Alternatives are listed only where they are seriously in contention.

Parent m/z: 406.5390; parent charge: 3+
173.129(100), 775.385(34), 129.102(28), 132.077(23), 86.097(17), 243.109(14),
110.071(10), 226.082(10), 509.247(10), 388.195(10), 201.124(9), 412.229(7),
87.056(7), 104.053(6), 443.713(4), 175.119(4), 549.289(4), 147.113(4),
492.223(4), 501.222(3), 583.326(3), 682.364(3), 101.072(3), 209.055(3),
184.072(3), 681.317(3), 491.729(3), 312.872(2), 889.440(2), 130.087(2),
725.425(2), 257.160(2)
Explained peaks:
a2	173.129
y6	775.385
y1-H2O	129.102
immonium L/I	86.097
int. NQ	243.109
immonium H	110.071
y8^2	509.247
y6^2	388.195
b2	201.124
y3	412.229
immonium N	87.056
y7-NH3^2	443.713
y4	549.289
y1	147.113
int. QPEH	492.223
int. PEHH	501.222
immonium Q	101.072
y1-NH3	130.087
y2-H2O	257.160
Best hit: SLNQPEHHQK
Reliability: confident
Mods: none
Chemical formula: C51H80N18O17
Error: +0.2 ppm
Backbone bonds with an ion: 5 of 9
Source protein: NAD(P)-binding domain-containing protein (100113525, A0A7M7G0W5)
Protein positions: 184-193
Species: Nasonia vitripennis
Measured neutral mass: 1216.595 Da

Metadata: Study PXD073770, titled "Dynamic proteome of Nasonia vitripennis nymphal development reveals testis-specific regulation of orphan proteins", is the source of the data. The sample under study is from Nasonia vitripennis. Tissues crushed in liquid nitrogen, lysed in PBS with 0.1% SDS and protease inhibitors; 15 µg short-run SDS-PAGE, single band in-gel reduced, alkylated, trypsin-digested; label-free nanoLC-MS/MS on Q Exactive HF. The protease here was trypsin. The measurements were made on Q Exactive HF.